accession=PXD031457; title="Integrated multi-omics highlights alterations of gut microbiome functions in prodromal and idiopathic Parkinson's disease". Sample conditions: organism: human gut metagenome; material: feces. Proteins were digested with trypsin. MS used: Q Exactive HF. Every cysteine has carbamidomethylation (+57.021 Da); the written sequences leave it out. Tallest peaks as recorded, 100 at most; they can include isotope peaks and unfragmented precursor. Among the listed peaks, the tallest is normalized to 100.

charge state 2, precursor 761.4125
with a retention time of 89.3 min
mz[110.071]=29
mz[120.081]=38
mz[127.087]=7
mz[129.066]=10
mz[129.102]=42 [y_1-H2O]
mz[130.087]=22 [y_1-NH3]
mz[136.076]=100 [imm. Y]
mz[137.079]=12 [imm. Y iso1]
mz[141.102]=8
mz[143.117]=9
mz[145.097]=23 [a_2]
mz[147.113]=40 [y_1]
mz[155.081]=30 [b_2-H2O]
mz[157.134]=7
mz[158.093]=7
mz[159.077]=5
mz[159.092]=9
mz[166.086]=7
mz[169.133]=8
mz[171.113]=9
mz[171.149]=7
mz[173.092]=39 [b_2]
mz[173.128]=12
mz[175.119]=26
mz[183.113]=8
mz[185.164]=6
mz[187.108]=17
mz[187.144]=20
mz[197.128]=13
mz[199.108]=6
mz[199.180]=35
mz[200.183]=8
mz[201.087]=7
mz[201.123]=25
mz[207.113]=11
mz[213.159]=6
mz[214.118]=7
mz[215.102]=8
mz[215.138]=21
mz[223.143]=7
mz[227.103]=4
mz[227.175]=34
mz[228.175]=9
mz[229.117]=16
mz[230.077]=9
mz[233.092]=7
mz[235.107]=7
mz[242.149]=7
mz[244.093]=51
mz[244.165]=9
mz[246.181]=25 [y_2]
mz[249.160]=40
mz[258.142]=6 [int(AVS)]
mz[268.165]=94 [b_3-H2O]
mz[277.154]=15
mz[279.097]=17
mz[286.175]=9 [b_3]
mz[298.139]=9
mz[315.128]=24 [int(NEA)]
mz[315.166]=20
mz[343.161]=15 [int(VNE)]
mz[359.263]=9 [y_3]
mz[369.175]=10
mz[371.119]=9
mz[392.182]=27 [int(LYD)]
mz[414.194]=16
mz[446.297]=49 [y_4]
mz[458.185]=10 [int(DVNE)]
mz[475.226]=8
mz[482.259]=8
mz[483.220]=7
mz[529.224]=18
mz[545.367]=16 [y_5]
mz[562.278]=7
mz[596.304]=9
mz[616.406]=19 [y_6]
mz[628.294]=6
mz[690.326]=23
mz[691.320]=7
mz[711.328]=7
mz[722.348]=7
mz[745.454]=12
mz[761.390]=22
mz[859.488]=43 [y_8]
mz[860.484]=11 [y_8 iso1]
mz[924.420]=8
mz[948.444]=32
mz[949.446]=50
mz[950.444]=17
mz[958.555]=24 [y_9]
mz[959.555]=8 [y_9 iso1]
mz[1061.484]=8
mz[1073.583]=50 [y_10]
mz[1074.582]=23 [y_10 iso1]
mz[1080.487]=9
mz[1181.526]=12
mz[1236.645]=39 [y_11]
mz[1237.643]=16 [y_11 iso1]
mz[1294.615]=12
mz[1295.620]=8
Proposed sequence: ATLYDVNEAVSIVK - confident, 99%
Elemental formula: C68H112N16O23; Theoretical neutral mass: 1520.8086 Da; Intensity explained: 46%; Order taken from the database: A1-T2, N7-E8